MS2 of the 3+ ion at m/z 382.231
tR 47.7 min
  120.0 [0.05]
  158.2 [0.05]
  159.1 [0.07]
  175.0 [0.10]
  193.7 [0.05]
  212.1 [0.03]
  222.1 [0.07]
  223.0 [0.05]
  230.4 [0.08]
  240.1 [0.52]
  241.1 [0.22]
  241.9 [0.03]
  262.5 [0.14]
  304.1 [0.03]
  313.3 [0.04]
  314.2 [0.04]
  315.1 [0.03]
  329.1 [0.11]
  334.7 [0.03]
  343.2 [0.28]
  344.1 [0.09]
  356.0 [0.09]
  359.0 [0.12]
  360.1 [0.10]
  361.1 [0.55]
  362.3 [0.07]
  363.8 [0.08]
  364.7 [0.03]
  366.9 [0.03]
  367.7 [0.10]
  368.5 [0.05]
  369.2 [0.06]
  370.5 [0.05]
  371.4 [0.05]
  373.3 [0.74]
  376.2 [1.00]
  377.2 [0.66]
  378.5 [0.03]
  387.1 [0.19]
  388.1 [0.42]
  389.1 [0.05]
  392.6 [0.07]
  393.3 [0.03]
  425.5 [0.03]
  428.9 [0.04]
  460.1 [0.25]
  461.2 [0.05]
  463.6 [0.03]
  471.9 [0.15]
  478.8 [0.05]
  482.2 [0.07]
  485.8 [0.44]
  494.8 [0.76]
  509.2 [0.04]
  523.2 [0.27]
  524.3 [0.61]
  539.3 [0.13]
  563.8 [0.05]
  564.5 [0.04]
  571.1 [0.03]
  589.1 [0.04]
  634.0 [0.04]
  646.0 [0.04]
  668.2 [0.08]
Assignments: y1 +R (175.0); y2 +W (361.1); y3 +V (460.1); y4 +E (589.1); b6++ (485.8); b3-NH3 (539.3); b4++ or y2-H2O (343.2); precursor-H2O+++ (376.2); Imm-W (159.1); y2 13C (362.3); y3 13C (461.2)
Peptide: [+229.1629]-RLGEVWR
Confidence: 98%
PTMs: a TMT 6/10/11-plex tag on the N-terminus; Molecular formula: C49[13C]4H86N15[15N]O12; Calculated monoisotopic mass: 1143.6716 Da; Matched intensity: 30%; Bonds covered: 4 of 6; Organism: Mus musculus; Stretches of unproven order: R1-G3

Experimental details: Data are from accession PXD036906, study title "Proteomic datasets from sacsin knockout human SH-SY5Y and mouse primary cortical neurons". Biological source: Mus musculus. Protease: trypsin. The spectra were recorded with CID fragmentation. Fragments were measured at unit resolution, so match them within 0.5 m/z.